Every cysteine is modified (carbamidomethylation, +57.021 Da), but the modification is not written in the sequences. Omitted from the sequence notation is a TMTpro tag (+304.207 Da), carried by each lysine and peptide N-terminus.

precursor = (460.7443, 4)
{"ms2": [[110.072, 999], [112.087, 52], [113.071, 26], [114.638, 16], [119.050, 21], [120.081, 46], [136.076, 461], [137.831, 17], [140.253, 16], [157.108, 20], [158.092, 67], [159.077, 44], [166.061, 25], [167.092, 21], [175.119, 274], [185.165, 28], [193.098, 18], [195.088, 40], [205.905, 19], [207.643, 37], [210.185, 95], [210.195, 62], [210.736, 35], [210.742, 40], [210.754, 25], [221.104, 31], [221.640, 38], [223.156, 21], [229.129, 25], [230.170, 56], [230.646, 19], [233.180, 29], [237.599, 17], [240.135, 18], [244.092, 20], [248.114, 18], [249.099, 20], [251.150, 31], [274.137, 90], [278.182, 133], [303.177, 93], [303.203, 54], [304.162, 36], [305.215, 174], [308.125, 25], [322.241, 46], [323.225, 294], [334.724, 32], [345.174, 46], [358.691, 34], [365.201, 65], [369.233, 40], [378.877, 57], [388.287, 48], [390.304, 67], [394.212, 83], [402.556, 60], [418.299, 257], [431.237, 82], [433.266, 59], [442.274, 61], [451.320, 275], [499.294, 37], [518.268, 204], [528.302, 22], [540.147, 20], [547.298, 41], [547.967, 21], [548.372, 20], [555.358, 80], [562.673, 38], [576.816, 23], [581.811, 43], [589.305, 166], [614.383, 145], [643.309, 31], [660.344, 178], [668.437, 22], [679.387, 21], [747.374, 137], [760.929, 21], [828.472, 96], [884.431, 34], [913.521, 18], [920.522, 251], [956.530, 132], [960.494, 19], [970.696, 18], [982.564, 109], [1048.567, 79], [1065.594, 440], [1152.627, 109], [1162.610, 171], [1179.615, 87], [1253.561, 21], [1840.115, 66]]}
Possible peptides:
1. IHLCQHSAASQGAR: confident, 99%
Modified residues: only the fixed ones
Calculated monoisotopic mass: 1838.9494 Da
Intensity explained: 48%
Bond coverage: 12 of 13
Source protein: NADH dehydrogenase [ubiquinone] 1 alpha subcomplex subunit 2 (NDUFA2, A0A9F2RBJ9)
Position in protein: 23-36
Taxon: Python bivittatus
Measured neutral mass: 1838.948 Da
Identified fragments: 175.119 = y1, 303.177 = y3, 431.237 = y4, 518.268 = y5, 589.305 = y6, 660.344 = y7, 747.374 = y8, 884.431 = y9, 643.309 = y12++, 418.299 = b1, 555.358 = b2, 278.182 = b2++, 668.437 = b3, 334.724 = b3++, 828.472 = b4, 956.530 = b5, 547.298 = b6++, 365.201 = b6+++, 394.212 = b7+++, 157.108 = y1-H2O, 158.092 = y1-NH3, 229.129 = y2-NH3, 1162.610 = b7-H2O, 581.811 = b7-H2O++, 390.304 = a1, 159.077 = int SA, 223.156 = int HL-CO, 251.150 = int HL, 110.072 = imm. H, 112.087 = imm. R-NH3, 305.215 = intact tag

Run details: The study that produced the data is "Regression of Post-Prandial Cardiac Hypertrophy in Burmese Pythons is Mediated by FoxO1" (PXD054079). Organism of origin: Python bivittatus. Protease for the digest: trypsin. The instrument in this experiment was Q Exactive HF-X. The peak lists were processed by MaxQuant, which moves fragments of known charge to their 1+ m/z.